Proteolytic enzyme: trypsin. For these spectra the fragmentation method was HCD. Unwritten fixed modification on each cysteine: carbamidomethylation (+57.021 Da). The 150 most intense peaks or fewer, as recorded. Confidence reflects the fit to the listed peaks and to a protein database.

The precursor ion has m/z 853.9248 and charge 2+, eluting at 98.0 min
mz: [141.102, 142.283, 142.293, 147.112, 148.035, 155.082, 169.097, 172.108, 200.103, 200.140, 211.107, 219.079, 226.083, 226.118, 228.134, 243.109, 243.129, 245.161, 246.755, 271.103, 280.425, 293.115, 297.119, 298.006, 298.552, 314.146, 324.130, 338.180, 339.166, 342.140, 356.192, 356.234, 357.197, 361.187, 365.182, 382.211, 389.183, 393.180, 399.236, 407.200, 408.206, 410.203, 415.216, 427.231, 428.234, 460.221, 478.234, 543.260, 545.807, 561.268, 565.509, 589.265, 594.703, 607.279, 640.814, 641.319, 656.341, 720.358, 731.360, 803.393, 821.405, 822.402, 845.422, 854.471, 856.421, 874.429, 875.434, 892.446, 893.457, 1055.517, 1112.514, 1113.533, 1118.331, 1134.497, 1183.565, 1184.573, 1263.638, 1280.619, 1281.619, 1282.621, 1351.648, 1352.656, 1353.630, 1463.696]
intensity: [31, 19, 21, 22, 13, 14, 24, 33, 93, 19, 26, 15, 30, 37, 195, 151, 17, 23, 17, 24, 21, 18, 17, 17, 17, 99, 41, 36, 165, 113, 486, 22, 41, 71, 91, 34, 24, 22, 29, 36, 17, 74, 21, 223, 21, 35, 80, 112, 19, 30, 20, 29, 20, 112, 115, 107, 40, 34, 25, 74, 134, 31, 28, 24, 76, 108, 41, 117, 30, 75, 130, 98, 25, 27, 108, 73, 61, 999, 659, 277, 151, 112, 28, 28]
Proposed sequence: LNQAPAGYATIEAMEK, 0.99
Modifications: none
Molecular formula: C74H119N19O25S
Theoretical neutral mass: 1705.8345 Da
Mass error: +0.3 ppm
Intensity explained: 82%
Protein match: Thiol:disulfide interchange protein tlpA (resA, Q6MJ38)
Observed mass: 1705.835 Da
Residues whose order the peaks leave open: L1-N2, M14-E15
Marked peaks: 147.112 -> y1 +K; 407.200 -> y3 +ME; 478.234 -> y4 +A; 607.279 -> y5 +E; 720.358 -> y6 +I; 821.405 -> y7 +T; 892.446 -> y8 +A; 1055.517 -> y9 +Y; 1112.514 -> y10 +G; 1183.565 -> y11 +A; 1280.619 -> y12 +P; 640.814 -> y12^2; 1351.648 -> y13 +A; 228.134 -> b2 +LN; 356.192 -> b3 +Q; 427.231 -> b4 +A; 389.183 -> y3-H2O; 460.221 -> y4-H2O; 589.265 -> y5-H2O; 803.393 -> y7-H2O; 874.429 -> y8-H2O; 731.360 -> y14-H2O^2; 211.107 -> b2-NH3; 338.180 -> b3-H2O; 339.166 -> b3-NH3; 410.203 -> b4-NH3; 200.140 -> a2; 399.236 -> a4; 845.422 -> parent-NH3^2; 141.102 -> AP-CO internal; 169.097 -> AP internal; 172.108 -> QA-CO internal; 200.103 -> QA internal; 226.118 -> PAG internal; 243.109 -> NQ internal; 314.146 -> NQA internal; 415.216 -> ATIE internal; 561.268 -> PAGYAT internal; 357.197 -> b3 13C; 408.206 -> y3 13C; 428.234 -> b4 13C; 641.319 -> y12^2 13C; 822.402 -> y7 13C; 875.434 -> y8-H2O 13C; 893.457 -> y8 13C; 1184.573 -> y11 13C; 1281.619 -> y12 13C; 1282.621 -> y12 13C2; 1352.656 -> y13 13C